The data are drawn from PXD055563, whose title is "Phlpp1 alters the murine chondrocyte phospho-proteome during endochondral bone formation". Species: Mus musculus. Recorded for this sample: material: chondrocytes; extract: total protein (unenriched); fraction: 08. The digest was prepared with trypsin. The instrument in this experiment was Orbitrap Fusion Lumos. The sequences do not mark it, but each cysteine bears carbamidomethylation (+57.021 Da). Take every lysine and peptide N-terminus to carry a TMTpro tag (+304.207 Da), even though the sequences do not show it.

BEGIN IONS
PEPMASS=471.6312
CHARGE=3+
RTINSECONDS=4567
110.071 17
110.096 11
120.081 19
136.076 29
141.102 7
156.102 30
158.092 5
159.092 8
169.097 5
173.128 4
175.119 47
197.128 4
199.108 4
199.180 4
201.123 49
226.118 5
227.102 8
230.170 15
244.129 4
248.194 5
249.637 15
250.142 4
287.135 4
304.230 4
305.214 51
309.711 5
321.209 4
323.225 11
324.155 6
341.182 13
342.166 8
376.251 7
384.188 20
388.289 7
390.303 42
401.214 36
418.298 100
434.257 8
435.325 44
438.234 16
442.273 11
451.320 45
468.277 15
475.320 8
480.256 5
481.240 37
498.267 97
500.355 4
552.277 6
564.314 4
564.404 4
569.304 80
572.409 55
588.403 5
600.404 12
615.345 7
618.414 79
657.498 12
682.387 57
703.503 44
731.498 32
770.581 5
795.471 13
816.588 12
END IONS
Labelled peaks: y(1) at 451.320 | y(3) at 682.387 | y(4) at 795.471 | b(1) at 418.298 | b(3) at 618.414 | b(4) at 731.498 | b(3)-H2O at 600.404 | a(1) at 390.303 | a(4) at 703.503 | cleaved tag at 305.214
Possible peptides: {"LTVLCAK": "95%"}
Mods: only the fixed ones
Elemental formula: C51[13C]14H115N11[15N]4O16S
Theoretical neutral mass: 1411.8718 Da
Bonds covered: 4 of 6
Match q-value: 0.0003
Stretches of unproven order: T2-V3, C5-A6